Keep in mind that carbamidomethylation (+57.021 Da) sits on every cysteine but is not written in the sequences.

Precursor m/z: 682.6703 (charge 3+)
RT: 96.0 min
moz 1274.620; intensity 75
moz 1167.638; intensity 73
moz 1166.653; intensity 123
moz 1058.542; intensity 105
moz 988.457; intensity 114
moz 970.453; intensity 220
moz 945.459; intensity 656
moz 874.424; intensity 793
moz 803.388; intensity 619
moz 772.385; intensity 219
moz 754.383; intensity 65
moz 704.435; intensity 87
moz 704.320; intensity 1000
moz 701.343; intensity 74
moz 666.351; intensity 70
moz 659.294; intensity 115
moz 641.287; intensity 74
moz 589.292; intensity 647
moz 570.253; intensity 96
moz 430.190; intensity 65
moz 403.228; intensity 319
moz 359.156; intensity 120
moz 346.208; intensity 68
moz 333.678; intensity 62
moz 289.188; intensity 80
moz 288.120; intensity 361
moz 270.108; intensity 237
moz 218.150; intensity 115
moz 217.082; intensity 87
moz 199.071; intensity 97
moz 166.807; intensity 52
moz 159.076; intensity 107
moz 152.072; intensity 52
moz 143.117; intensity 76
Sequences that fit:
1. ASEAATGALSEIAAVDGEGGAAK, firm
Modified residues: none | Chemical formula: C84H140N24O35 | Cleavages seen: 16 of 22 | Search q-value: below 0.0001 | Precursor neutral mass: 2044.989 Da | Residues whose order the peaks leave open: A1-S2, T6-A8, S10-E11, G17-E18, A22-K23
Labelled peaks:
159.076	b2
199.071	internal SE-H2O
217.082	internal SE
218.150	y2
270.108	b3-H2O
288.120	b3
289.188	y3
346.208	y4
359.156	b4
403.228	y5
430.190	b5
570.253	b7-H2O
589.292	y7
641.287	b8-H2O
659.294	b8
704.320	y8
754.383	b9-H2O
772.385	b9
803.388	y9
874.424	y10
945.459	y11
970.453	b11-H2O
988.457	b11
1058.542	y12
1274.620	y14

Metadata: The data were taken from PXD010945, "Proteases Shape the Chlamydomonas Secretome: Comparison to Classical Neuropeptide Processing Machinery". Origin (species): Chlamydomonas reinhardtii. Experimental condition: material: soluble secretome of mating gametes; extract: SDS-PAGE gel slice, tryptic digest. Protease: trypsin. Instrument for these spectra: Orbitrap Fusion.